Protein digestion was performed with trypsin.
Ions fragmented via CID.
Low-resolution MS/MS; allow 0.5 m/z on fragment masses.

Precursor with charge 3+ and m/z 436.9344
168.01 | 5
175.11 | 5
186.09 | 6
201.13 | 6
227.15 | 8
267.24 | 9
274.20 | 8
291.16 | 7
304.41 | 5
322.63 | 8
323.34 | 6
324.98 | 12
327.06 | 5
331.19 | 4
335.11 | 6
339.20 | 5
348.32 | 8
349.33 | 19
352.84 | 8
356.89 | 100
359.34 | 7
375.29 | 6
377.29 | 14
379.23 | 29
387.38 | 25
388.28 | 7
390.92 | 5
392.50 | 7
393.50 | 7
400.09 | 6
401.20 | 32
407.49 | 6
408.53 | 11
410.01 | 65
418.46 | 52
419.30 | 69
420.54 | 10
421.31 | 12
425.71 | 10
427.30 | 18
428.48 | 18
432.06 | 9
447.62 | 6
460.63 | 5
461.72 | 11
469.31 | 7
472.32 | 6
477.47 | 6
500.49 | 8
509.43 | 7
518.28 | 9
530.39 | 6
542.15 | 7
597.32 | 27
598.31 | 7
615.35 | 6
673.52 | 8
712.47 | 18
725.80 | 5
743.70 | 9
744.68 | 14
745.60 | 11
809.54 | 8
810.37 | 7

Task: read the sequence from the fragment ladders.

With a charge of 3+, the precursor at m/z 436.9344 amounts to 1307.781 Da as a neutral molecule.

y series, C-terminal residue first, counted from water plus a proton (19.018):
y1 175.11: +156.09 = R
y2 274.20: +99.09 = V
y3 387.38: +113.18 = L/I
y4 500.49: +113.11 = L/I
y5 615.35: +114.86 = D
y6 712.47: +97.12 = P
From the final y ion to the whole peptide (MH+): 596.32 = a gap, not read here

b ions read from the N-terminal end; the starting point is a proton (1.007):
b2 227.15: +226.14 = a gap that could be E + P, or L/I + L/I
b4 469.31: +242.16 = a gap that could be E + L/I, or K/Q + N
b(n) 597.32: +128.01 = a gap that could be K/Q, or A + G
b(n) 809.54: +212.22 = a gap that could be D + P, or L/I + V

The steps fix {226.14}{242.16}{128.01}PDLLVR, where a mass stands for residues that they leave open. L = Leu or Ile.

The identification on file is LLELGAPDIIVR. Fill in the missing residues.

Gap 226.14 -> LL (226.168)
Gap 242.16 -> EL (242.127)
Gap 128.01 -> GA (128.059)
Its calculated mass is 1307.781 Da, and the precursor gives 1307.781.

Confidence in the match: secure, 99%
Ion assignments: y1 175.11, y2 274.20, y3 387.38, y4 500.49, y5 615.35, y6 712.47, y6++ 356.89, y7++ 392.50, y9++ 477.47, b2 227.15, b4 469.31, b6 597.32, b8 809.54, b9++ 461.72, b10++ 518.28, y3 isotope 388.28, b6 isotope 598.31